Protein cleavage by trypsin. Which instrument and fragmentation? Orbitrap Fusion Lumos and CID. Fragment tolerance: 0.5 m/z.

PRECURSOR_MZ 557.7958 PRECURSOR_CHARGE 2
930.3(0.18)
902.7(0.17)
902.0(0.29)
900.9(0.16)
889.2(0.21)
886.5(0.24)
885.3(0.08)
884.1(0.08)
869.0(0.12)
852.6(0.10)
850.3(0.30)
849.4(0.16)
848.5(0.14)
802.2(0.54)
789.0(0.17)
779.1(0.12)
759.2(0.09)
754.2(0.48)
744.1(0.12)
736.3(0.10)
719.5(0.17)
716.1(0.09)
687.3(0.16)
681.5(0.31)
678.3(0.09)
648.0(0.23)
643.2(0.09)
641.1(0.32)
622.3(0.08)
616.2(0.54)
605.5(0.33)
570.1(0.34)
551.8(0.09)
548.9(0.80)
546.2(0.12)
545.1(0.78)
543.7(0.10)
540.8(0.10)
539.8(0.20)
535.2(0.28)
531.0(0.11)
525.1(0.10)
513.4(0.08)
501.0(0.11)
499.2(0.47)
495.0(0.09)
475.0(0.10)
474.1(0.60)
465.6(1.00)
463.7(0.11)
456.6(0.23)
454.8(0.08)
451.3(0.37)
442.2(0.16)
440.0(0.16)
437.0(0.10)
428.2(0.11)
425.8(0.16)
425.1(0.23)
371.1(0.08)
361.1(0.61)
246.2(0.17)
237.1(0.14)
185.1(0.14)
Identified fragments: b2 at 185.1 | y2 at 246.2 | y3 at 361.1 | b4 at 428.2 | y9^2+ at 465.6 | y4 at 474.1 | y4 M+1 at 475.0 | b5 at 499.2 | y5 at 545.1 | y5 M+1 at 546.2 | p-18^2+ at 548.9 | b6 at 570.1 | y6 at 616.2 | b7 at 641.1 | y7 at 687.3 | b8-18 at 736.3 | b8 at 754.2 | y8 at 802.2 | y9 at 930.3
Candidate sequences:
#1 ALQDAAAIDAR, firm, 99%
Chemical formula: C46H79N15O17
Monoisotopic mass: 1113.5778 Da
Precursor mass error: -0.7 ppm
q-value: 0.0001
Precursor neutral mass: 1113.577 Da